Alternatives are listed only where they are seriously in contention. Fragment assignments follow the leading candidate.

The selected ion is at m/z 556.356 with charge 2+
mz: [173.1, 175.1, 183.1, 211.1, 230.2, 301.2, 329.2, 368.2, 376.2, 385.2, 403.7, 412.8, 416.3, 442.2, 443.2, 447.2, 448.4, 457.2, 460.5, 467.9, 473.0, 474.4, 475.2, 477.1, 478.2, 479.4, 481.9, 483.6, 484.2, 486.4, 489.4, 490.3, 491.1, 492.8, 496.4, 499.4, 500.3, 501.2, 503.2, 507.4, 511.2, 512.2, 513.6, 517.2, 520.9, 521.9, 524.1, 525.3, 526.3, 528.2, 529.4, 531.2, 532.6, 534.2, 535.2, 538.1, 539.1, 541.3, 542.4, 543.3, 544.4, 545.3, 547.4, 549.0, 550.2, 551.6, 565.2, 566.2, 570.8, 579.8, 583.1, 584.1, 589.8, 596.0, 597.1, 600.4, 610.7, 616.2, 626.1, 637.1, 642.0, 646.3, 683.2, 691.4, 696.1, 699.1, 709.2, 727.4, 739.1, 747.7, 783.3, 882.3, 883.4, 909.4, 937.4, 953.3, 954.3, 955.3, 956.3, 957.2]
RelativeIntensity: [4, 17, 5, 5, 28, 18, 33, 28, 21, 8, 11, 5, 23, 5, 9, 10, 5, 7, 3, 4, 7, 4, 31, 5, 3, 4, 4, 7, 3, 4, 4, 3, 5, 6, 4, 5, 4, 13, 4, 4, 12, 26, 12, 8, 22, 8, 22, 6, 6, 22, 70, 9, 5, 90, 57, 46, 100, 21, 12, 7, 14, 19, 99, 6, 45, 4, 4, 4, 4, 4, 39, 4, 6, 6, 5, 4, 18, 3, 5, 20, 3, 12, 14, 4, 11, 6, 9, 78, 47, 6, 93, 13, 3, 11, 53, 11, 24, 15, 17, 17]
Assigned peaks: {"175.1": "y1", "385.2": "y3", "583.1": "y5", "783.3": "y7", "329.2": "b1", "416.3": "b2", "529.4": "b3", "727.4": "b5", "937.4": "b7", "368.2": "y3-NH3", "565.2": "y5-H2O", "511.2": "b3-H2O", "709.2": "b5-H2O", "301.2": "a1", "501.2": "a3", "547.4": "prec-H2O²⁺", "584.1": "y5+i"}
Likeliest peptide: (tmt)-VSLPTPLR
Assignment confidence: 98%
Modifications: a TMT 6/10/11-plex tag on the N-terminus | Monoisotopic mass: 1110.6964 Da | Intensity explained: 35% | Bonds covered: 5 of 7 | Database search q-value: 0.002 | Protein: 8-oxo-dGDP phosphatase NUDT18 (Nudt18, Q3U2V3) | Measured neutral mass: 1110.697 Da

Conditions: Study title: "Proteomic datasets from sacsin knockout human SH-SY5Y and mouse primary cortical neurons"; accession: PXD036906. The sample derives from Mus musculus. Proteolysis was carried out with trypsin. The technique used to fragment the peptides was CID. Fragment tolerance: 0.5 m/z.